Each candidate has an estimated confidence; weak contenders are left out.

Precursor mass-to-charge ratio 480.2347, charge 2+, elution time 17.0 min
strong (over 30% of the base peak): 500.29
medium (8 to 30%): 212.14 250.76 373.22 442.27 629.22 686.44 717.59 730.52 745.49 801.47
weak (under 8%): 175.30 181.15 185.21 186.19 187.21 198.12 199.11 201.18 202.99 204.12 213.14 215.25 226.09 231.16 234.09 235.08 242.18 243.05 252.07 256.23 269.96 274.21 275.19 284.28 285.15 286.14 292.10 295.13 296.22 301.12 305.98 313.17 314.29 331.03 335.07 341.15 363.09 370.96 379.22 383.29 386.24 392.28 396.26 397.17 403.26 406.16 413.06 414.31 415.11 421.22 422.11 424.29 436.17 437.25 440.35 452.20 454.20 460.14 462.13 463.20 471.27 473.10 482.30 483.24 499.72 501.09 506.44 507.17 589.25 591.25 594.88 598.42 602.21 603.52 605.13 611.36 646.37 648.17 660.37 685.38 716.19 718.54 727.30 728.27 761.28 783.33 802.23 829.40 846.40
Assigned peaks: 403.26 [y3 +PMR], 500.29 [y4 +P], 250.76 [y4 2+], 629.22 [y5 +E], 730.52 [y6 +T], 801.47 [y7 +A], 386.24 [y3-NH3], 611.36 [y5-H2O], 212.14 [b3-H2O], 313.17 [b4-H2O], 442.27 [b5-H2O]
Suggested sequence: GTATEPPMR - near certain, 99%
PTMs: none
Calculated monoisotopic mass: 958.4542 Da
Error: +0.7 ppm
Explained intensity: 39%
Bonds covered: 5 of 8
Protein match: CTTNBP2 N-terminal-like protein (Cttnbp2nl, Q99LJ0)
Residues: 299-307

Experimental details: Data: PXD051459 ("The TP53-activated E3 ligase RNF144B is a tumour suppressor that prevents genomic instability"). The material is from Mus musculus. Sample details: material: oncogene-expressing (E1A, HRas G12V) mouse embryonic fibroblasts; genotype: Rnf144b knockdown (shRNA); medium: DMEM with 10% FBS. Enzyme: trypsin. Data were collected with HCD fragmentation on Orbitrap Eclipse. Low-resolution MS/MS; allow 0.5 m/z on fragment masses.